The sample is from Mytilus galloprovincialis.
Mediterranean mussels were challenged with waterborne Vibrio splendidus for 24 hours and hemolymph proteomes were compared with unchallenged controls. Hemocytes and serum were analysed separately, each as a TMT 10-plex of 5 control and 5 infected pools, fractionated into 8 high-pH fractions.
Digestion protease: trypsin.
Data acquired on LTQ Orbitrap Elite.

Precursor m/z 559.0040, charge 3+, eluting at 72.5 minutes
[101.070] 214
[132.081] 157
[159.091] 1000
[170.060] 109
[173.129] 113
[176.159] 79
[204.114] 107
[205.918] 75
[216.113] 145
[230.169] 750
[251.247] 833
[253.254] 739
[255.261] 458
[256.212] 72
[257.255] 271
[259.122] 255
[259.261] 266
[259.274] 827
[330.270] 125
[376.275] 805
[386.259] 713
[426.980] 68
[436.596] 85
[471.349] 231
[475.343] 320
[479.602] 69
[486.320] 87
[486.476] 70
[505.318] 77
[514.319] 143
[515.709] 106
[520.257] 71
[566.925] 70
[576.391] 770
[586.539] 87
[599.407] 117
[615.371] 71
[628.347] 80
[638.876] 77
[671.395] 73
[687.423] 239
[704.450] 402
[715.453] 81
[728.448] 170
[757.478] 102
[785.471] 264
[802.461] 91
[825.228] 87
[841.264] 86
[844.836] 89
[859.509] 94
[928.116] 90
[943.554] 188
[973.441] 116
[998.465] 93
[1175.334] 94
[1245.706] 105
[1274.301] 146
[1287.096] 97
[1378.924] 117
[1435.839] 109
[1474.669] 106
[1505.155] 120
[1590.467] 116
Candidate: IK(+229.16)QEGWQTVK(+229.16)
ID confidence: confident, 99%
Runners-up: none in contention
Mods: a TMT 6/10/11-plex tag on K2 and a TMT 6/10/11-plex tag on K10
Elemental formula: C71[13C]8H129N17[15N]2O20
Calculated monoisotopic mass: 1673.9870 Da
Error: +1.9 ppm
Share of listed intensity explained: 38%
Cleavages seen: 8 of 9
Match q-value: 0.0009
Precursor neutral mass: 1673.990 Da
Peak identities: imm Q (101.070) | imm W (159.091) | tag ion (230.169) | y1 (376.275) | b2 (471.349) | y2 (475.343) | y3 (576.391) | b3 (599.407) | y4-NH3 (687.423) | y4 (704.450) | b4 (728.448) | a5 (757.478) | b5 (785.471)